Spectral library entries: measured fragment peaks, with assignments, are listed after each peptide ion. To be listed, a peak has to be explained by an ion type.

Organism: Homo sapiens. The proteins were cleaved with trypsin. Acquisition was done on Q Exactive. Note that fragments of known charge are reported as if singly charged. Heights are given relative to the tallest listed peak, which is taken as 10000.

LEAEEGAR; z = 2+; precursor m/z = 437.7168
175.119/427 y1
201.087/296 int. EA
215.139/3936 a2
243.134/1554 b2
246.156/343 y2
303.178/529 y3
432.221/499 y4
561.260/1149 y5
632.298/10000 y6
761.341/2988 y7
Certainty: almost certain, 99%

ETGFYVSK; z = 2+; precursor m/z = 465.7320
147.112/2281 y1
234.144/10000 y2
333.211/2639 y3
368.157/2258 int. GFY
496.275/6611 y4
700.361/7896 y6
Certainty: almost certain, 99%

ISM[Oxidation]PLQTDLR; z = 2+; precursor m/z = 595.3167
158.092/107 y1-NH3
173.128/278 a2
175.118/638 y1
183.149/256 int. PL-CO
201.122/820 b2
211.143/124 int. PL
229.117/235 int. DL
235.074/374 int. SM[Oxidation]
288.202/2766 y2
339.201/136 int. PLQ
495.254/278 y8++
504.275/367 y4
538.766/110 y9++
555.274/318 int. PLQTD
632.330/1006 y5
745.412/476 y6
825.447/220 y7-NH3
842.470/10000 y7
925.506/770 y8-CH4SO
989.501/232 y8
1012.533/281 y9-CH4SO
1076.536/309 y9
Certainty: almost certain, 99%

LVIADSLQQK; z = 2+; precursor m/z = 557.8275
147.112/586 y1
157.133/557 int. IA-CO
173.128/1071 int. SL-CO
185.128/925 int. IA
185.164/8423 a2
201.123/1338 int. SL
203.066/114 int. DS
213.159/5425 b2
242.149/595 int. LQ
257.160/360 y2-H2O
258.144/564 y2-NH3
274.100/184 int. ADS
275.171/893 y2
326.242/591 b3
329.182/209 int. SLQ
385.219/784 y3-H2O
386.202/1102 y3-NH3
387.188/612 int. IADS
403.229/696 y3
444.210/176 int. DSLQ
516.310/327 y4
603.346/1798 y5
718.369/3821 y6
772.377/239 y7-NH3
789.407/6953 y7
885.463/230 y8-NH3
886.461/240 y8-NH3 isotope
902.489/10000 y8
1001.551/822 y9
Certainty: almost certain, 99%

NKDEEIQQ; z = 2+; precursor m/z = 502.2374
147.076/10000 y1
243.145/2734 b2
257.124/6565 y2-H2O
258.108/7593 y2-NH3
275.134/1511 y2
341.147/954 b3-NH3
358.171/965 b3
374.119/3712 int. DEE
469.203/1490 b4-H2O
598.245/2538 b5-H2O
599.233/1067 b5-NH3
616.257/9457 b5
729.342/5508 b6
857.398/1338 b7
Certainty: almost certain, 99%